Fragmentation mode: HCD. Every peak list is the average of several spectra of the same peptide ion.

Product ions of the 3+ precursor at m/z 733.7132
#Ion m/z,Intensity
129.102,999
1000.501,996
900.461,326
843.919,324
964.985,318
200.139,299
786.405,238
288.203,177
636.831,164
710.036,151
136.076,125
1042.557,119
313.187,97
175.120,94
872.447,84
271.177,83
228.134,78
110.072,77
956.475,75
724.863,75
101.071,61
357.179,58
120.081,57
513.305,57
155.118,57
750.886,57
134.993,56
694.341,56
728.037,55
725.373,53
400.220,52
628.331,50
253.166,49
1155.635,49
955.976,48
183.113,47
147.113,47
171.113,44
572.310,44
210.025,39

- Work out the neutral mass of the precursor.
  It is 2198.118 Da, since (m/z − 1.00728) × 3 gives that value.

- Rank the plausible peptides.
  AKAELDALDEQIAREEELR
How sure: 99%
Other contenders: none found

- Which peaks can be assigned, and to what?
  101.071,imm. Q
175.120,y1
183.113,b2-NH3
200.139,b2
253.166,b3-H2O
271.177,b3
288.203,y2
313.187,int QIA
400.220,b4
513.305,b5
572.310,y9 2+
628.331,b6
636.831,y10 2+
694.341,y11 2+
710.036,y18 3+
728.037,p-NH3 3+
750.886,y12 2+
786.405,y13 2+
843.919,y14 2+
900.461,y15 2+
955.976,y16-H2O 2+
956.475,b17 2+
964.985,y16 2+
1000.501,y17 2+